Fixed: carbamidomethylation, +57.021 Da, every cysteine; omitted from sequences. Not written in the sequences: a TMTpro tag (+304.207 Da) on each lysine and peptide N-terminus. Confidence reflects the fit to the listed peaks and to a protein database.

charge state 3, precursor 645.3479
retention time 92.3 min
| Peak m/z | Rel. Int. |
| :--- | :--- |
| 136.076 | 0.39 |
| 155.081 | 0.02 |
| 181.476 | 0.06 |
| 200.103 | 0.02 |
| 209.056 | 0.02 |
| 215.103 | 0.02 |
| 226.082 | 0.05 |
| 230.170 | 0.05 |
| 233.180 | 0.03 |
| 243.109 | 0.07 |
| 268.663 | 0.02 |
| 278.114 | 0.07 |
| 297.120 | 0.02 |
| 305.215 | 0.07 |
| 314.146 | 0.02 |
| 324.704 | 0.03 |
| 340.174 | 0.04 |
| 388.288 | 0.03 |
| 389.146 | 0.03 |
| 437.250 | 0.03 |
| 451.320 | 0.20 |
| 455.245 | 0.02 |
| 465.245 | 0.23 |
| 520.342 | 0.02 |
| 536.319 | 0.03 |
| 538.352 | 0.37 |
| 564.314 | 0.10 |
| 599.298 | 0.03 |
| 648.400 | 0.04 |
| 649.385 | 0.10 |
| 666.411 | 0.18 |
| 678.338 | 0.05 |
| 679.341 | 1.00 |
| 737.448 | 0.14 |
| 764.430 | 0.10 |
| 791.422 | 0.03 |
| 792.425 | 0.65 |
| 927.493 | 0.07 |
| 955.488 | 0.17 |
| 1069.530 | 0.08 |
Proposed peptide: CVDLYNQAQSK (prob. 0.99)
Molecular formula: C71[13C]14H138N18[15N]4O26S
Theoretical neutral mass: 1933.0224 Da
Mass error: -0.3 ppm
Interpreted peaks: 451.320 [y1], 538.352 [y2], 666.411 [y3], 737.448 [y4], 465.245 [b1], 564.314 [b2], 679.341 [b3], 792.425 [b4], 955.488 [b5], 1069.530 [b6], 520.342 [y2-18], 648.400 [y3-18], 649.385 [y3-17], 324.704 [y3-18^2+], 437.250 [a1], 536.319 [a2], 764.430 [a4], 927.493 [a5], 200.103 [int. QA], 215.103 [int. VD], 243.109 [int. NQ], 278.114 [int. YN], 314.146 [int. NQA], 136.076 [Y immonium], 305.215 [tag ion]

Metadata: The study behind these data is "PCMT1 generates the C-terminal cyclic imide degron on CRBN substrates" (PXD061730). The study covers Homo sapiens and Mus musculus. Sample conditions: run type: fraction series; material: hippocampus; tmt channels: wild type and Crbn knockout mice (4 each); fraction: 10. Digest: trypsin. The peptide ions were fragmented by HCD; the mass spectrometer was Orbitrap Eclipse.